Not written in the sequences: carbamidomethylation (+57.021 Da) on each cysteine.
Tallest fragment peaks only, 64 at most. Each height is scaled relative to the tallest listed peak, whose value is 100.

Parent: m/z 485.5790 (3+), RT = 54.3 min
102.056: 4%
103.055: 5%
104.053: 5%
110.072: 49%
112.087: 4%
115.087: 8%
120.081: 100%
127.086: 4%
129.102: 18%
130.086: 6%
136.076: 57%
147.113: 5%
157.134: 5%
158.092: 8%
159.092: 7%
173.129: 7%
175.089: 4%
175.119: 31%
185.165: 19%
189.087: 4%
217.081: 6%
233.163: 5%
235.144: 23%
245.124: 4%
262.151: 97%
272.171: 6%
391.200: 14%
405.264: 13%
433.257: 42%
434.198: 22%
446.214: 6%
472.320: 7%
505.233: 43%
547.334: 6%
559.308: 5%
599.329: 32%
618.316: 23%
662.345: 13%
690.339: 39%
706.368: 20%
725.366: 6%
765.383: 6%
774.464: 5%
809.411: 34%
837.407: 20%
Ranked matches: {"RYIPCFLAGDSR": 0.99}
Modifications: only the fixed ones
Explained intensity: 66%
Precursor neutral mass: 1453.715 Da
Order not shown by the fragments: R1-I3, P4-C5, G9-D10
Peak labels: 112.09: imm R-NH3; 120.08: imm F; 136.08: imm Y; 158.09: y1-NH3; 175.12: y1; 245.12: y2-NH3; 262.15: y2; 405.26: a3; 433.26: b3; 434.20: y4; 505.23: y5; 618.32: y6; 662.35: a5; 690.34: b5; 765.38: y7; 809.41: a6; 837.41: b6

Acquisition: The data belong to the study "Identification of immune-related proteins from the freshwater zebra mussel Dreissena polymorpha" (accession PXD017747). The biological material was derived from Dreissena polymorpha. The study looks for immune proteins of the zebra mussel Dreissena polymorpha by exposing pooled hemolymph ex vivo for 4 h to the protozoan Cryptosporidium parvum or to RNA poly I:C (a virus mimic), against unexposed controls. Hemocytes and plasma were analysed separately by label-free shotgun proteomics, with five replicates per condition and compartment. Digestion enzyme: trypsin. Spectra from Q Exactive HF.